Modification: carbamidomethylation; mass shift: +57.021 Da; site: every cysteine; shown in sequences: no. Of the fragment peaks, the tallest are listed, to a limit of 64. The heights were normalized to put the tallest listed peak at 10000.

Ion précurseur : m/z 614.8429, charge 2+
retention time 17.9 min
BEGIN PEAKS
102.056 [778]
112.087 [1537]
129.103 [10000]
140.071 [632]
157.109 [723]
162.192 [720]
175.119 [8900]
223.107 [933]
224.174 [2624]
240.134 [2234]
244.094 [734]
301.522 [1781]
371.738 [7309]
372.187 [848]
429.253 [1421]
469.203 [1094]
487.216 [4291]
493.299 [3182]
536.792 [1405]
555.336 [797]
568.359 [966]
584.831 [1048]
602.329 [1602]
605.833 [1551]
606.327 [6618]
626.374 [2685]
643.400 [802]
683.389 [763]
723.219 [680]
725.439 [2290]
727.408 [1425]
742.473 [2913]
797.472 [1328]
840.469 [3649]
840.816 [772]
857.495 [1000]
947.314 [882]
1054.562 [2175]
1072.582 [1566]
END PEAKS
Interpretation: GGEKDVAQIRR (confidence 0.99)
Molecular formula: C50H89N19O17 | Calculated mass: 1227.6684 Da | Mass error: +2.3 ppm | Share of listed intensity explained: 64% | Bond coverage: 5 of 10 | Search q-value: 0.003 | From protein: Large ribosomal subunit protein bL9 (rplI, A0ABY6IBA9) | Organism: Streptomyces peucetius
Peaks accounted for: 175.119: y1 +R; 643.400: y5; 742.473: y6 +V; 371.738: y6^2+; 857.495: y7 +D; 429.253: y7^2+; 493.299: y8^2+ +K; 244.094: b3 +GGE; 372.187: b4 +K; 487.216: b5 +D; 1054.562: b10; 157.109: y1-H2O; 555.336: y4-NH3; 626.374: y5-NH3; 725.439: y6-NH3; 840.469: y7-NH3; 469.203: b5-H2O; 605.833: precursor-H2O^2+; 606.327: precursor-NH3^2+; 102.056: E immonium; 112.087: R-NH3 immonium

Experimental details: The material is from Streptomyces peucetius subsp. caesius. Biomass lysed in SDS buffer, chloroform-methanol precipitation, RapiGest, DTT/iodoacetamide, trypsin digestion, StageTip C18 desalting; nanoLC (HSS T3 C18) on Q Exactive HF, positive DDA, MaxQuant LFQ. For digestion, trypsin was used. Tandem mass spectra were obtained on Q Exactive HF by means of HCD fragmentation.